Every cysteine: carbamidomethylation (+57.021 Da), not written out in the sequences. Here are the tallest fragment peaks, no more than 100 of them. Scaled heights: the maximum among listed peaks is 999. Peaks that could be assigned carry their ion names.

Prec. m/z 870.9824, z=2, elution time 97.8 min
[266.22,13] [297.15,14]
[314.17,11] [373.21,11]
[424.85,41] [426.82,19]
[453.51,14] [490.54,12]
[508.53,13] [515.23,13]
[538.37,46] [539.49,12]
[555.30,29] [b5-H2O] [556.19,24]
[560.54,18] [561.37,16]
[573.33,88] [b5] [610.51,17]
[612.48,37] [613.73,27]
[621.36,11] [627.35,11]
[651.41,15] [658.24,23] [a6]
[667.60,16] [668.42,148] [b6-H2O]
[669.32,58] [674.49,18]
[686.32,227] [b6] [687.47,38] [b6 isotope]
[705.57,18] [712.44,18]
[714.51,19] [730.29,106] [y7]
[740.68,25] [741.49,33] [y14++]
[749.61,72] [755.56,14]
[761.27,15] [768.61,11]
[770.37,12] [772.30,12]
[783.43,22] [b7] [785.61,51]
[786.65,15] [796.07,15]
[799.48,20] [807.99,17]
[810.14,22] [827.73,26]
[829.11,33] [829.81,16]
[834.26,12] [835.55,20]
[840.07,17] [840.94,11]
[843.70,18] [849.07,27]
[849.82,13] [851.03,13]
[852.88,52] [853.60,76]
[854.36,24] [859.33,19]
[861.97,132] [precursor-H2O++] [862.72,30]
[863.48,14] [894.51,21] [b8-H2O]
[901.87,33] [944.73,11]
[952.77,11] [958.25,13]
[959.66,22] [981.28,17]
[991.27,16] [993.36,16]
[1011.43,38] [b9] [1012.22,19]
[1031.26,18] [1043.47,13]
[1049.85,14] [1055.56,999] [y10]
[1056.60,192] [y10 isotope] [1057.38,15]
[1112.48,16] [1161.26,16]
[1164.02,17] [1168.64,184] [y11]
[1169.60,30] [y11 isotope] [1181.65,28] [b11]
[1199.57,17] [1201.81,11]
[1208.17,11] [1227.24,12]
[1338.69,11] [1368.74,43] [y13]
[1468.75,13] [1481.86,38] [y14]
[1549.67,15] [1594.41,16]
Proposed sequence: MQLSLLPEVGLNEAVK
Match confidence: confident
Alternative assignments: none
Chemical formula: C77H133N19O24S; Monoisotopic mass: 1739.9492 Da; Precursor error: +0.6 ppm; Share of listed intensity explained: 60%; Backbone bonds with an ion: 7 of 15; Source protein: Double-strand break repair protein MRE11 (MRE11, P32829); Protein's organism: Saccharomyces cerevisiae; Observed mass: 1739.950 Da; Residues whose order the peaks leave open: M1-Q2, S4-L5, E8-V9, G10-L11, N12-K16

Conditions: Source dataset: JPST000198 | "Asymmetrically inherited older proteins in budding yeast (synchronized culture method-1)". Derived from Saccharomyces cerevisiae. Recorded for this sample: material: daughter cells; treatment: alpha-factor synchronization; time: one cell cycle after G1 release; fraction: fraction 5. enzyme=trypsin. Mass spectrometer: LTQ Orbitrap. Low-resolution MS/MS; allow 0.5 m/z on fragment masses.